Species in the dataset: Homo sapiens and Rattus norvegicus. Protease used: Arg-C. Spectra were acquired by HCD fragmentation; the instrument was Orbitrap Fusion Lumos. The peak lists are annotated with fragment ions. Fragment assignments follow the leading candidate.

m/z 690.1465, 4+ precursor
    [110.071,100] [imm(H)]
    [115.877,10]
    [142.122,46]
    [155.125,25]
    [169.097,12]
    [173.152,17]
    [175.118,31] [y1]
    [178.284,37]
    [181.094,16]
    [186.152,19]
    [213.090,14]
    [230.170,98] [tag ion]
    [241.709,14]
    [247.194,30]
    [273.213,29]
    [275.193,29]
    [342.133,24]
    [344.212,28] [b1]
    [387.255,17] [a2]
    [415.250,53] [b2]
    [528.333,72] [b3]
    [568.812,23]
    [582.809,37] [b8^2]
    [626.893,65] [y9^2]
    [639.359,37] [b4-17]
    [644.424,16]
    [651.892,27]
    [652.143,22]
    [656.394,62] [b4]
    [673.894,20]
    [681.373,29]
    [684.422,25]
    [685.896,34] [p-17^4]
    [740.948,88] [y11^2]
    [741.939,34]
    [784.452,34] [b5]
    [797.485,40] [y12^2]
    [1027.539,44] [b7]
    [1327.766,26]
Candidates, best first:
  [+229.1629]-NALQQENHIIDGVK[+229.1629]VQVHTR [very high, 99%]
Formula: C114[13C]8H203N35[15N]2O35
Precursor mass error: +4.3 ppm
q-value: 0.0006
From protein: SRA stem-loop-interacting RNA-binding protein, mitochondrial (SLIRP, Q9GZT3)
Species: Homo sapiens
Neutral mass: 2756.557 Da
Order taken from the database: E6-N7, I10-D11, G12-T19